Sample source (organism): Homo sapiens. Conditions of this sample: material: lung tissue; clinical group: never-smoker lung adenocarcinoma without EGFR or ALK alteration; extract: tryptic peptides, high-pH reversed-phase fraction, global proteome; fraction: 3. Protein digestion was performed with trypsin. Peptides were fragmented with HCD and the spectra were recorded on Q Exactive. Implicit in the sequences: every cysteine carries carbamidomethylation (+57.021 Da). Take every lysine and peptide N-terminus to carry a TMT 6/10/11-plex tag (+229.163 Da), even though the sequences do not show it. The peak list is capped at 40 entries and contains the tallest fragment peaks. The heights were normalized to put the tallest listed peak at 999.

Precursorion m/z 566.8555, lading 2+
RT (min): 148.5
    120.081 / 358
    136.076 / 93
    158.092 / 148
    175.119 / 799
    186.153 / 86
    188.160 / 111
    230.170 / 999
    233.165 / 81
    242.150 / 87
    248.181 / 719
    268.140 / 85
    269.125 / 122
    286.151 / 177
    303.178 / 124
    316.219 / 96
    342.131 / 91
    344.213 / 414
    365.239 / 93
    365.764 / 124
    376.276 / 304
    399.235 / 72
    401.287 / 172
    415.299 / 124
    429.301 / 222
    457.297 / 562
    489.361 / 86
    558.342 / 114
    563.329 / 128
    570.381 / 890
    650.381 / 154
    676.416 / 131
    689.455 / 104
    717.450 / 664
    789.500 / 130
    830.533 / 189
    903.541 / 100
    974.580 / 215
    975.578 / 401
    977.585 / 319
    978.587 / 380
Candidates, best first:
- NLLFLQR 0.99
Monoisotopic mass: 1131.6967 Da
Precursor error: -0.2 ppm
Explained intensity: 62%
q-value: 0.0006
Protein: Coiled-coil domain-containing protein 92 (CCDC92, Q53HC0)
Location: 33-39
Order not fixed by the main ion series: none
Fragment annotation:
    120.081 / 358 = imm. F
    136.076 / 93 = ?
    158.092 / 148 = y1-NH3
    175.119 / 799 = y1
    186.153 / 86 = ?
    188.160 / 111 = ?
    230.170 / 999 = cleaved tag
    233.165 / 81 = ?
    242.150 / 87 = int LQ
    248.181 / 719 = ?
    268.140 / 85 = ?
    269.125 / 122 = ?
    286.151 / 177 = y2-NH3
    303.178 / 124 = y2
    316.219 / 96 = a1
    342.131 / 91 = ?
    344.213 / 414 = b1
    365.239 / 93 = ?
    365.764 / 124 = ?
    376.276 / 304 = ?
    399.235 / 72 = y3-NH3
    401.287 / 172 = ?
    415.299 / 124 = ?
    429.301 / 222 = a2
    457.297 / 562 = b2
    489.361 / 86 = ?
    558.342 / 114 = p-NH3++
    563.329 / 128 = y4
    570.381 / 890 = b3
    650.381 / 154 = ?
    676.416 / 131 = y5
    689.455 / 104 = a4
    717.450 / 664 = b4
    789.500 / 130 = y6
    830.533 / 189 = b5
    903.541 / 100 = ?
    974.580 / 215 = ?
    975.578 / 401 = ?
    977.585 / 319 = ?
    978.587 / 380 = ?